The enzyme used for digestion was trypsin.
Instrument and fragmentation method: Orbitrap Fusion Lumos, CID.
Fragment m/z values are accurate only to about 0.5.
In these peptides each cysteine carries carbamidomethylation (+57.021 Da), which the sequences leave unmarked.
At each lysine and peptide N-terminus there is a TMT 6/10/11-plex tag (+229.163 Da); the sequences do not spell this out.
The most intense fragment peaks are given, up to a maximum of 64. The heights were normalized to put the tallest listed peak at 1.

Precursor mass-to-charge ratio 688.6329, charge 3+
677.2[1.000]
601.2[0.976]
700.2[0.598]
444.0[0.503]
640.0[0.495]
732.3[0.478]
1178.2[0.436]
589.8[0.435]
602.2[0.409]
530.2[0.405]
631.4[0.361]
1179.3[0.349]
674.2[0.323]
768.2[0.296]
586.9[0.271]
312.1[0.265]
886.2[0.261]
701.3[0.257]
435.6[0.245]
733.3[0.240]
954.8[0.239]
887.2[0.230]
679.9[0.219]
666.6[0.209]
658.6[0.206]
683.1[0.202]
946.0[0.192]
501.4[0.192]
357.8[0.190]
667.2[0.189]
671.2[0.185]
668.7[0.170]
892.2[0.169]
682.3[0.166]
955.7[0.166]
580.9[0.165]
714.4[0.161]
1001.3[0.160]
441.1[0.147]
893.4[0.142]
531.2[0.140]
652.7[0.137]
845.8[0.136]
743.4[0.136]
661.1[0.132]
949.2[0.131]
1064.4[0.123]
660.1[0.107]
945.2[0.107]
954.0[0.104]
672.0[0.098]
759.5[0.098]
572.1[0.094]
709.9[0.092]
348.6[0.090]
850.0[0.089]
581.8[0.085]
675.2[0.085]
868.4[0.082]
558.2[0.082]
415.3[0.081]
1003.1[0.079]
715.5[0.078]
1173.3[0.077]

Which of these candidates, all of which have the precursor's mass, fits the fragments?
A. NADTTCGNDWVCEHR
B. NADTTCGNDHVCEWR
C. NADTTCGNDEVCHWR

A, peptide NADTTCGNDWVCEHR. Counting the matched b and y ions gives 20 for A, 17 for B and 17 for C.

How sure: very strong
Identified fragments:
| m/z | ion |
|---|---|
| 312.1 | y2 |
| 441.1 | y3 |
| 601.2 | y4 |
| 700.2 | y5 |
| 1001.3 | y7 |
| 501.4 | y7^2+ |
| 558.2 | y8^2+ |
| 586.9 | y9^2+ |
| 667.2 | y10^2+ |
| 415.3 | b2 |
| 530.2 | b3 |
| 589.8 | b9^2+ |
| 945.2 | b14^2+ |
| 580.9 | b9-H2O^2+ |
| 732.3 | b5 or b11^2+ |
| 531.2 | b3 iso1 |
| 602.2 | y4 iso1 |
| 701.3 | y5 iso1 |